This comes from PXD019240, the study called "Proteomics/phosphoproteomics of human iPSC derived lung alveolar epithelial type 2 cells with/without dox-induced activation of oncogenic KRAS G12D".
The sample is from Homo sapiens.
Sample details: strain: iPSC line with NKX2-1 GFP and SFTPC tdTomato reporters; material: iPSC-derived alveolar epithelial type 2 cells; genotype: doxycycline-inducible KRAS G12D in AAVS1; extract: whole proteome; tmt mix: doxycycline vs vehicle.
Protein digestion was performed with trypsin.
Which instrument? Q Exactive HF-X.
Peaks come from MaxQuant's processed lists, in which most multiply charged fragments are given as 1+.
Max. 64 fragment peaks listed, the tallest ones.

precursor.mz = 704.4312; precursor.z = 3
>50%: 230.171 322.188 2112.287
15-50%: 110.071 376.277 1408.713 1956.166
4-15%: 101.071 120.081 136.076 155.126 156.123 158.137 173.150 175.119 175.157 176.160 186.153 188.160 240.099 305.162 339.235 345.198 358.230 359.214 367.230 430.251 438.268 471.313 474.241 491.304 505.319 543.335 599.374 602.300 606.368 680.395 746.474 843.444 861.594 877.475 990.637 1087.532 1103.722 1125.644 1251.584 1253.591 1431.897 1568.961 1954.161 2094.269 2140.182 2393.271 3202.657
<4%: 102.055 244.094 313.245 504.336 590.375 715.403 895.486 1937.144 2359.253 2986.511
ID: [TMT6plex]-EAIHSQLLEK[TMT6plex]QK[TMT6plex]
Estimated confidence: almost certain
Mods: a TMT 6/10/11-plex tag on the N-terminus, a TMT 6/10/11-plex tag on K10 and a TMT 6/10/11-plex tag on K12
Chemical formula: C86[13C]12H166N21[15N]3O26
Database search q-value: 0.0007
Protein: Prefoldin subunit 1 (PFDN1, O60925)
Organism: Homo sapiens
Residues the ladder does not order: S5-Q6
Interpreted peaks:
| m/z | ion |
|---|---|
| 101.071 | immonium Q |
| 102.055 | immonium E |
| 110.071 | immonium H |
| 230.171 | whole tag |
| 359.214 | b1 |
| 376.277 | y1 |
| 430.251 | b2 |
| 504.336 | y2 |
| 543.335 | b3 |
| 680.395 | b4 |
| 861.594 | y3 |
| 877.475 | b6-H2O |
| 895.486 | b6 |
| 990.637 | y4 |
| 1103.722 | y5 |
| 1431.897 | y8 |
| 1568.961 | y9 |